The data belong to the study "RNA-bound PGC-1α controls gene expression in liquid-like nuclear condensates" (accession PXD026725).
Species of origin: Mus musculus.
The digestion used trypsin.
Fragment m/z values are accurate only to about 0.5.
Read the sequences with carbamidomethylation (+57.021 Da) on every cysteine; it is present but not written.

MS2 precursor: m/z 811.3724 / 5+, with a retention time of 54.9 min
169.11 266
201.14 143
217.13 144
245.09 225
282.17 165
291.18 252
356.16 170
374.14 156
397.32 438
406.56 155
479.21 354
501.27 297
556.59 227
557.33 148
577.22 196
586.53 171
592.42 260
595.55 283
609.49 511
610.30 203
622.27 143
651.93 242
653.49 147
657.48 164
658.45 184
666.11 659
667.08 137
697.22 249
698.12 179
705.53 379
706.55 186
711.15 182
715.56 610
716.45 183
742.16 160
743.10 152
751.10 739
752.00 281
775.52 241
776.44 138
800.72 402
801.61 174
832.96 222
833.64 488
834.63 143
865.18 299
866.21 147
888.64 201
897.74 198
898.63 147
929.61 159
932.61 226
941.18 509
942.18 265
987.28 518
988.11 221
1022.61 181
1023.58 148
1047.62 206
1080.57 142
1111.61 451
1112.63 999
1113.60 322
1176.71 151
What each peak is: 291.18 y3; 479.21 y5; 592.42 y6; 705.53 y7; 833.64 y8; 932.61 y9; 1047.62 y10; 1176.71 y11; 653.49 y12++; 711.15 y13++; 775.52 y14++; 832.96 y15++; 897.74 y16++; 941.18 y17++; 1080.57 b11; 609.49 b12++; 666.11 b13++; 715.56 b14++; 751.10 b15++; 800.72 b16++; 865.18 b17++; 929.61 b18++; 987.28 b19++; 1022.61 b20++; 706.55 y7 iso1; 834.63 y8 iso1
Proposed sequence: CGSGPVHISGQHLVAVEEDAESEDEDEEDVKLLGMSGK
Assignment confidence: high
Other candidates: none
Modified residues: only the fixed ones
Chemical formula: C167H266N46O67S2
Theoretical neutral mass: 4051.8263 Da
Explained intensity: 49%
From protein: Nucleophosmin (Npm1, Q61937)
Neutral mass: 4051.826 Da
Residues whose order the peaks leave open: C1-Q11, G34-M35, S36-K38